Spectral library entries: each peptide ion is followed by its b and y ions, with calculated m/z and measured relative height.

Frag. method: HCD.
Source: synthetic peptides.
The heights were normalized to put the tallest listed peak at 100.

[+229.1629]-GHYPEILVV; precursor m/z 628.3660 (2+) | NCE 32
217.1547 (Intensität 6) "y2", 342.6870 (Intensität 2) "b4++"
407.2083 (Intensität 68) "b5++", 424.2506 (Intensität 6) "b2"
463.7503 (Intensität 100) "b6++", 520.2924 (Intensität 36) "b7++"
569.8265 (Intensität 3) "b8++", 587.3139 (Intensität 19) "b3"
813.4092 (Intensität 8) "b5", 926.4933 (Intensität 9) "b6"
1039.5774 (Intensität 5) "b7"

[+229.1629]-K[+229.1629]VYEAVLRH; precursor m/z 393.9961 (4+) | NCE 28
156.0768 (Intensität 11) "y1", 213.1346 (Intensität 3) "y3++"
262.6688 (Intensität 5) "y4++", 294.2177 (Intensität 5) "b1++"
298.1874 (Intensität 3) "y5++", 312.1779 (Intensität 9) "y2"
343.7519 (Intensität 30) "b2++", 473.3026 (Intensität 7) "b8+++"
489.8049 (Intensität 100) "b4++", 524.3303 (Intensität 23) "y4"
525.3234 (Intensität 80) "b5++", 574.8576 (Intensität 8) "b6++"
595.3674 (Intensität 15) "y5", 631.3997 (Intensität 2) "b7++"
724.4100 (Intensität 3) "y6"

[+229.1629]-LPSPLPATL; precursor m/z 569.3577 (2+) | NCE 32
132.1019 (Intensität 4) "y1", 233.1496 (Intensität 22) "y2"
304.1867 (Intensität 2) "y3", 343.2543 (Intensität 22) "b1"
401.2395 (Intensität 29) "y4", 440.3070 (Intensität 1) "b2"
527.3391 (Intensität 14) "b3", 624.3918 (Intensität 2) "b4"
737.4759 (Intensität 100) "b5", 905.5658 (Intensität 11) "b7"

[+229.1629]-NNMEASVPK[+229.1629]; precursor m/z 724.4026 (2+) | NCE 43
344.2131 (Intensität 27) "b1", 376.2757 (Intensität 20) "y1"
430.2580 (Intensität 13) "y6++", 458.2561 (Intensität 28) "b2"
473.3285 (Intensität 100) "y2", 572.3969 (Intensität 5) "y3"
589.2966 (Intensität 15) "b3", 659.4290 (Intensität 3) "y4"
718.3391 (Intensität 28) "b4", 730.4661 (Intensität 3) "y5"
789.3763 (Intensität 22) "b5", 876.4083 (Intensität 27) "b6"
975.4767 (Intensität 3) "b7"

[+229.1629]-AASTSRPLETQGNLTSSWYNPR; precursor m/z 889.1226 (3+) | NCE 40
175.1190 (Intensität 77) "y1", 272.1717 (Intensität 100) "y2"
301.2073 (Intensität 61) "b1", 372.2444 (Intensität 32) "b2"
386.2146 (Intensität 20) "y3", 402.2323 (Intensität 32) "b6++"
459.2765 (Intensität 52) "b3", 549.2780 (Intensität 18) "y4"
560.3242 (Intensität 38) "b4", 571.8220 (Intensität 31) "b9++"
647.3562 (Intensität 33) "b5", 686.3751 (Intensität 33) "b11++"
714.8859 (Intensität 30) "b12++", 735.3573 (Intensität 23) "y5"
771.9073 (Intensität 100) "b13++", 822.3893 (Intensität 40) "y6"
828.4493 (Intensität 44) "b14++", 878.9732 (Intensität 25) "b15++"
909.4213 (Intensität 49) "y7", 922.4892 (Intensität 43) "b16++"
966.0052 (Intensität 33) "b17++", 1010.4690 (Intensität 62) "y8"
1053.5217 (Intensität 15) "y18++", 1123.5531 (Intensität 30) "y9"
1183.0802 (Intensität 15) "y21++", 1237.5961 (Intensität 19) "y10"
1246.1244 (Intensität 14) "b21++", 1294.6174 (Intensität 46) "y11"
1422.6760 (Intensität 26) "y12", 1523.7238 (Intensität 27) "y13"
1862.9032 (Intensität 19) "y16"

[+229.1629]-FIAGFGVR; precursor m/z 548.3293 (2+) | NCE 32
175.1190 (Intensität 86) "y1", 274.1874 (Intensität 3) "y2"
331.2088 (Intensität 4) "y3", 377.2386 (Intensität 45) "b1"
478.2773 (Intensität 3) "y4", 490.3227 (Intensität 27) "b2"
535.2987 (Intensität 15) "y5", 561.3598 (Intensität 23) "b3"
606.3358 (Intensität 32) "y6", 618.3813 (Intensität 38) "b4"
719.4199 (Intensität 55) "y7", 765.4497 (Intensität 33) "b5"
822.4711 (Intensität 100) "b6", 921.5396 (Intensität 46) "b7"

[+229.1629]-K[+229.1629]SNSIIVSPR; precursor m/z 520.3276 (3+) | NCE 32
175.1190 (Intensität 35) "y1", 272.1717 (Intensität 9) "y2"
294.2177 (Intensität 6) "b1++", 337.7337 (Intensität 3) "b2++"
359.2037 (Intensität 9) "y3", 394.7552 (Intensität 21) "b3++"
438.2712 (Intensität 41) "b4++", 458.2722 (Intensität 18) "y4"
494.8132 (Intensität 82) "b5++", 551.3552 (Intensität 100) "b6++"
571.3562 (Intensität 35) "y5", 600.8895 (Intensität 68) "b7++"
644.4055 (Intensität 59) "b8++", 684.4403 (Intensität 18) "y6"
771.4723 (Intensität 15) "y7", 885.5153 (Intensität 6) "y8"
972.5472 (Intensität 18) "y9", 988.6191 (Intensität 6) "b5"
1101.7032 (Intensität 6) "b6"

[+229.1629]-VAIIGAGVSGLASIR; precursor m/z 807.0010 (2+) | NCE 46
175.1190 (Intensität 46) "y1", 288.2030 (Intensität 7) "y2"
329.2386 (Intensität 79) "b1", 375.2350 (Intensität 5) "y3"
400.2757 (Intensität 100) "b2", 446.2722 (Intensität 5) "y4"
513.3598 (Intensität 38) "b3", 559.3562 (Intensität 2) "y5"
616.3777 (Intensität 5) "y6", 626.4438 (Intensität 11) "b4"
683.4653 (Intensität 14) "b5", 703.4097 (Intensität 3) "y7"
754.5024 (Intensität 7) "b6", 802.4781 (Intensität 1) "y8"
811.5239 (Intensität 16) "b7", 859.4996 (Intensität 3) "y9"
910.5923 (Intensität 2) "b8", 930.5367 (Intensität 2) "y10"
987.5582 (Intensität 8) "y11", 997.6243 (Intensität 1) "b9"
1054.6458 (Intensität 2) "b10", 1100.6422 (Intensität 6) "y12"
1213.7263 (Intensität 2) "y13", 1284.7634 (Intensität 5) "y14"